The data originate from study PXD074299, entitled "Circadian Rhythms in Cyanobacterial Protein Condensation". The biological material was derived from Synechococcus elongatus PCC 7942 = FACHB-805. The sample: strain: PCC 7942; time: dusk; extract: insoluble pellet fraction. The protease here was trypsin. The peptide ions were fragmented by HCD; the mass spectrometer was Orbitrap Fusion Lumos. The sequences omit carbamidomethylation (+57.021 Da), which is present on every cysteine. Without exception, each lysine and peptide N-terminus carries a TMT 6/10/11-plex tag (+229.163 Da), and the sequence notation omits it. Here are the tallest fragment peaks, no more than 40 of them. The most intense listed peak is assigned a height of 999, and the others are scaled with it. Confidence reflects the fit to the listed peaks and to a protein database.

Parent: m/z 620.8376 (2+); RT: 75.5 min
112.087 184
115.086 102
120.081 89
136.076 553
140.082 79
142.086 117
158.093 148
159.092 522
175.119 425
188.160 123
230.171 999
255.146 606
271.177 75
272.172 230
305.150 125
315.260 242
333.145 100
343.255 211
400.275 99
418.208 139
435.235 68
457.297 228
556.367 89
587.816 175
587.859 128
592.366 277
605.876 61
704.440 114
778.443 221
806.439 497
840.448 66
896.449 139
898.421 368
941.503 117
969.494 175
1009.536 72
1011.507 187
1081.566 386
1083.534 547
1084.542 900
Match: LGGYWYPR (prob. 99%)
Modified residues: only the fixed ones
Chemical formula: C58[13C]4H86N13[15N]O13
Calculated mass: 1239.6603 Da
Mass error: +0.3 ppm
Matched intensity: 60%
Source protein: NADPH-dependent 7-cyano-7-deazaguanine reductase (queF, Q8GJN6)
Measured neutral mass: 1239.661 Da
Ions assigned: 112.087 is imm R-17 | 136.076 is imm Y | 158.093 is y1-17 | 159.092 is imm W | 175.119 is y1 | 230.171 is intact tag | 255.146 is y2-17 | 272.172 is y2 | 315.260 is a1 | 343.255 is b1 | 400.275 is b2 | 418.208 is y3-17 | 435.235 is y3 | 457.297 is b3 | 778.443 is a5 | 806.439 is b5 | 898.421 is y7 | 941.503 is a6 | 969.494 is b6